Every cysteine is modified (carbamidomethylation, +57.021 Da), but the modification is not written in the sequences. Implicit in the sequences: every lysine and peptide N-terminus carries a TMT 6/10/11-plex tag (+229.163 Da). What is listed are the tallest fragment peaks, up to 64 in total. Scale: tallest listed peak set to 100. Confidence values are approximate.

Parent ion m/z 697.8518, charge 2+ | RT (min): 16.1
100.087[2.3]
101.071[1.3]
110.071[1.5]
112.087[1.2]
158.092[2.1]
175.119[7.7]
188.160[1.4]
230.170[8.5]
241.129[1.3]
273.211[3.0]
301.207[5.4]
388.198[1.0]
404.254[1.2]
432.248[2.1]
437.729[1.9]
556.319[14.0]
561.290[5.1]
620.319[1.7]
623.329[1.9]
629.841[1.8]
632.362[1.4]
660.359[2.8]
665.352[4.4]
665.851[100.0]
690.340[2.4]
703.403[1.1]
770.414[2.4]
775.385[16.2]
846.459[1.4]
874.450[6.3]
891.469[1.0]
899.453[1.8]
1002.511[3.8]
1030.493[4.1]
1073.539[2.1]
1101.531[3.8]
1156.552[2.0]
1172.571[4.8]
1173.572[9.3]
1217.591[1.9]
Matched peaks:
ion	m/z
Q immonium	101.07
R-NH3 immonium	112.09
y1-NH3	158.09
y1	175.12
cleaved tag	230.17
a1	273.21
b1	301.21
a2	404.25
b2	432.25
y5-CH4SO	556.32
b3	561.29
y5	620.32
a4	632.36
b4	660.36
parent-CH4SO++	665.85
y7-CH4SO	770.41
b5	775.39
a6	846.46
b6	874.45
y8-CH4SO	899.45
b7	1002.51
y9-CH4SO	1030.49
b8	1073.54
Best hit: AMEVDVQAM(+15.99)R
Reliability: near certain, 99%
Also possible: none found
Mods: oxidation on M9
Share of listed intensity explained: 82%
Bonds covered: 9 of 9
Measured neutral mass: 1393.689 Da
Stretches of unproven order: none

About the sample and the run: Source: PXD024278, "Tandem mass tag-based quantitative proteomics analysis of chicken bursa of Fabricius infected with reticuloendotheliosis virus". The sample analysed here came from Gallus gallus. Proteolysis was carried out with trypsin. The spectra come from Q Exactive Plus, and fragmentation was by HCD.